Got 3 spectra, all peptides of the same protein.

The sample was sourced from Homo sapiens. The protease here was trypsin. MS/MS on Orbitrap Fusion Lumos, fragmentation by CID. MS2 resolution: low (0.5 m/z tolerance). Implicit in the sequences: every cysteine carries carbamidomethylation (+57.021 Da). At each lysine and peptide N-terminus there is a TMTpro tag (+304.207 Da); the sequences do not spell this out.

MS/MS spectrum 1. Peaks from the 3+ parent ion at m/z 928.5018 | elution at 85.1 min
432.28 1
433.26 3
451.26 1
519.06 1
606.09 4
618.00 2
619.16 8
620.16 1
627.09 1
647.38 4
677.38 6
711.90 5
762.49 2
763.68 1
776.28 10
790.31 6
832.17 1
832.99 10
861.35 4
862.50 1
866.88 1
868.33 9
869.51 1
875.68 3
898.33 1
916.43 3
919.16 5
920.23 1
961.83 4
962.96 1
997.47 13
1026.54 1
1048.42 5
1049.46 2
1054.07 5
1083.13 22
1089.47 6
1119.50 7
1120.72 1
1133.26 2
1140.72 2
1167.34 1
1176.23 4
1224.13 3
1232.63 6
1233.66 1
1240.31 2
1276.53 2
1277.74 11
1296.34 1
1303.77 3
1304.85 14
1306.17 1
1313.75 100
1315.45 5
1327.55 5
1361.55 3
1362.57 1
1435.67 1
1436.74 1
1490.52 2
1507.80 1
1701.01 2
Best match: QADLEKEELAEELASSLSGR
How sure: secure
Alternatives: n/a
Explained peaks: 433.26 -> b1, 606.09 -> y6, 619.16 -> b3, 620.16 -> b3 isotope, 647.38 -> b6^2+, 677.38 -> y7, 711.90 -> b7^2+, 776.28 -> b8^2+, 790.31 -> y8, 832.99 -> b9^2+, 861.35 -> b5, 862.50 -> b5 isotope, 868.33 -> b10^2+, 961.83 -> y15^2+, 997.47 -> b12^2+, 1048.42 -> y10, 1049.46 -> y10 isotope, 1054.07 -> b13^2+, 1083.13 -> y17^2+, 1089.47 -> b14^2+, 1119.50 -> y11, 1140.72 -> y18^2+, 1176.23 -> y19^2+, 1224.13 -> b17-H2O^2+, 1232.63 -> y12, 1233.66 -> y12 isotope, 1304.85 -> b19^2+, 1361.55 -> y13, 1362.57 -> y13 isotope

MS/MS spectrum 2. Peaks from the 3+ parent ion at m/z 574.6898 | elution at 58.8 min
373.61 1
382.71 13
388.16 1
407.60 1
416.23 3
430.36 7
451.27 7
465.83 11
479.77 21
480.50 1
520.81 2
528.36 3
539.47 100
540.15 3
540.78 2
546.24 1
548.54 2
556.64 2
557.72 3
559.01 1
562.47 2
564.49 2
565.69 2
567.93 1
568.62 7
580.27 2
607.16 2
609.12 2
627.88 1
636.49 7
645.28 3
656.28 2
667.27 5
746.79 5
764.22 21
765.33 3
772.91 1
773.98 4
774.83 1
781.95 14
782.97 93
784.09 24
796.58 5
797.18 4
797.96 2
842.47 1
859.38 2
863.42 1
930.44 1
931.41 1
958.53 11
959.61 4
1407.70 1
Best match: RLVWVPSEK
How sure: secure
Alternatives: n/a
Explained peaks: 382.71 -> y4^2+, 430.36 -> b4^2+, 451.27 -> y1, 479.77 -> b5^2+, 528.36 -> b6^2+, 568.62 -> prec-H2O^3+, 580.27 -> y2, 636.49 -> b8^2+, 645.28 -> a3, 656.28 -> b3-NH3, 667.27 -> y3, 764.22 -> y4, 765.33 -> y4 isotope, 859.38 -> b4, 863.42 -> y5, 958.53 -> b5, 959.61 -> b5 isotope

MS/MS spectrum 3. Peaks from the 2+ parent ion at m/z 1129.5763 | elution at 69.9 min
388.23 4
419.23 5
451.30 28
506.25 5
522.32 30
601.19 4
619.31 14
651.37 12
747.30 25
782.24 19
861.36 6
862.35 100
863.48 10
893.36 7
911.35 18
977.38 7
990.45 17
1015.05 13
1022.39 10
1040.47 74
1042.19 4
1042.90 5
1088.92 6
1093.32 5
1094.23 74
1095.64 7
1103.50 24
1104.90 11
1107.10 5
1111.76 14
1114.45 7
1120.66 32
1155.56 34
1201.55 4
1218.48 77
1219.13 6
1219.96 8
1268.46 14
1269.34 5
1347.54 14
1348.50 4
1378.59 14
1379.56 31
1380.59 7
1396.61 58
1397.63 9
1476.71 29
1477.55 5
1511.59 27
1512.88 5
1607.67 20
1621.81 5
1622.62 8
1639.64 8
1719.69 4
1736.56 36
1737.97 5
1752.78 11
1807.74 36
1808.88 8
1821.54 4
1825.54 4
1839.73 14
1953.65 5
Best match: NSLQDQLDEEMEAK
How sure: secure
Alternatives: n/a
Explained peaks: 419.23 -> b1, 451.30 -> y1, 506.25 -> b2, 522.32 -> y2, 601.19 -> b3-H2O, 619.31 -> b3, 651.37 -> y3, 747.30 -> b4, 782.24 -> y4, 862.35 -> b5, 863.48 -> b5 isotope, 893.36 -> y5-H2O, 911.35 -> y5, 990.45 -> b6, 1022.39 -> y6-H2O, 1040.47 -> y6, 1103.50 -> b7, 1120.66 -> prec-H2O^2+, 1155.56 -> y7, 1201.55 -> b8-NH3, 1218.48 -> b8, 1268.46 -> y8, 1269.34 -> y8 isotope, 1347.54 -> b9, 1348.50 -> b9 isotope, 1378.59 -> y9-H2O, 1379.56 -> y9-NH3, 1380.59 -> y9-NH3 isotope, 1396.61 -> y9, 1397.63 -> y9 isotope, 1476.71 -> b10, 1477.55 -> b10 isotope, 1511.59 -> y10, 1607.67 -> b11, 1621.81 -> y11-H2O, 1622.62 -> y11-NH3, 1639.64 -> y11, 1719.69 -> b12-NH3, 1736.56 -> b12, 1752.78 -> y12, 1807.74 -> b13, 1808.88 -> b13 isotope, 1839.73 -> y13

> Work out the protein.
Myosin-11 (MYH11, P35749).